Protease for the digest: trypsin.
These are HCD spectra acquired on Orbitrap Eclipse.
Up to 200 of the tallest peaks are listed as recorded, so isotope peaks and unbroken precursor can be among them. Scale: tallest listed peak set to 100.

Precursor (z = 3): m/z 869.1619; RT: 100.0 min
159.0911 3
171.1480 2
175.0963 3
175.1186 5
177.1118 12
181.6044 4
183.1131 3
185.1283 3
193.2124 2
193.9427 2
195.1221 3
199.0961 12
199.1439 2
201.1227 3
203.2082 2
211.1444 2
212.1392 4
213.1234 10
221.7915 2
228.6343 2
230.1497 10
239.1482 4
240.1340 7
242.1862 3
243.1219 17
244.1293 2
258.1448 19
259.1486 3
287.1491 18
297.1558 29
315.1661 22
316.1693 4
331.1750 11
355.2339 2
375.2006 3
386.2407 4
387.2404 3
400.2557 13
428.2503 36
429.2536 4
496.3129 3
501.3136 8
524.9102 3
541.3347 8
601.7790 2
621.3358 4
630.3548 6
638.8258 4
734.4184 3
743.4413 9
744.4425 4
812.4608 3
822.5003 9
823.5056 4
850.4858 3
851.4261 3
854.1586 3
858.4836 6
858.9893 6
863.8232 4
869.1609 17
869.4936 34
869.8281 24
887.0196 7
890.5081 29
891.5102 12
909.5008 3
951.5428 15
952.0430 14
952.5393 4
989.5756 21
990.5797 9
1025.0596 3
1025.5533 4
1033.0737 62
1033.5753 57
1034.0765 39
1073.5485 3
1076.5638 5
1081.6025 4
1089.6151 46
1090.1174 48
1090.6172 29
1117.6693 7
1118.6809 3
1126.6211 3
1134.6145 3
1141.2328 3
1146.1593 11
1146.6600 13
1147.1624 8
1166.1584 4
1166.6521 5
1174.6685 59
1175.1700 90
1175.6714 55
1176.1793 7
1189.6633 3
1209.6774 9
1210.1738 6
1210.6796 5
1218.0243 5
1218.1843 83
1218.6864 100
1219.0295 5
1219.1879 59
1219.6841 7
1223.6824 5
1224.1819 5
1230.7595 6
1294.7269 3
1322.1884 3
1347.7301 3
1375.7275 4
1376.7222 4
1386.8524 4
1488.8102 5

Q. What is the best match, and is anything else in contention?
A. (+57.02)-ISGLIYEETRGVLKVFLENVIR
Reliability: very likely

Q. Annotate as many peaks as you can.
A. 175.1186 y1; 501.3136 y4; 630.3548 y5; 743.4413 y6; 890.5081 y7; 989.5756 y8; 1117.6693 y9; 1230.7595 y10; 1386.8524 y12; 822.5003 y14++; 887.0196 y15++; 951.5428 y16++; 1033.0737 y17++; 1089.6151 y18++; 1146.1593 y19++; 1174.6685 y20++; 1218.1843 y21++; 812.4608 y21+++; 258.1448 b2; 315.1661 b3; 428.2503 b4; 541.3347 b5; 638.8258 b11++; 1375.7275 b12; 1488.8102 b13; 858.4836 b15++; 1166.1584 y20-NH3++; 1209.6774 y21-NH3++; 240.1340 b2-H2O; 297.1558 b3-H2O; 230.1497 a2; 400.2557 a4; 1347.7301 a12; 869.1609 p+++; 242.1862 internal LK; 259.1486 b2 iso1; 316.1693 b3 iso1; 429.2536 b4 iso1; 744.4425 y6 iso1; 858.9893 b15++ iso1; 869.4936 p+++ iso1; 869.8281 p+++ iso2; 891.5102 y7 iso1; 952.0430 y16++ iso1; 952.5393 y16++ iso2; 990.5797 y8 iso1; 1033.5753 y17++ iso1; 1034.0765 y17++ iso2; 1090.1174 y18++ iso1; 1090.6172 y18++ iso2; 1118.6809 y9 iso1; 1146.6600 y19++ iso1; 1147.1624 y19++ iso2; 1166.6521 y20-NH3++ iso1; 1175.1700 y20++ iso1; 1175.6714 y20++ iso2; 1176.1793 y20++ iso3; 1210.1738 y21-NH3++ iso1; 1210.6796 y21-NH3++ iso2; 1218.6864 y21++ iso1; 1219.1879 y21++ iso2; 1219.6841 y21++ iso3; 1376.7222 b12 iso1